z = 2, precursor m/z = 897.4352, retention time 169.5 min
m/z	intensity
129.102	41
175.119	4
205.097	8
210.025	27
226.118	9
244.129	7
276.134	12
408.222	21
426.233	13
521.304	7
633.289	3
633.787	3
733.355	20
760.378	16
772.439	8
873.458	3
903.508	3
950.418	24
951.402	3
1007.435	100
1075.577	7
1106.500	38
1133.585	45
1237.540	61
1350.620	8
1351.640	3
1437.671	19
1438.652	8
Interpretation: AATLSIMVGGC(+57.02)PNAFER
How sure: near certain
Modifications: carbamidomethylation on C11
Formula: C76H124N22O24S2
Theoretical neutral mass: 1792.8600 Da
Error: -2.3 ppm
Matched intensity: 58%
Backbone bonds with an ion: 9 of 16
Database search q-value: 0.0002
From protein: Tartronate semialdehyde reductase (glxR, Q88F01)
Organism: Pseudomonas putida
Observed mass: 1792.856 Da
Stretches of unproven order: A1-T3, G10-C11, P12-E16
Assigned peaks: {"y1": 175.119, "b3-H2O": 226.118, "b3": 244.129, "b5-H2O": 426.233, "y6": 733.355, "y8": 950.418, "y9": 1007.435, "y10": 1106.500, "y11": 1237.540, "y12": 1350.620, "y13": 1437.671}

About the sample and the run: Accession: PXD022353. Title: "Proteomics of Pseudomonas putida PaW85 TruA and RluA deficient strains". Sampled organism(s): Pseudomonas putida KT2440. Protein digestion was performed with trypsin. Run on LTQ Orbitrap XL.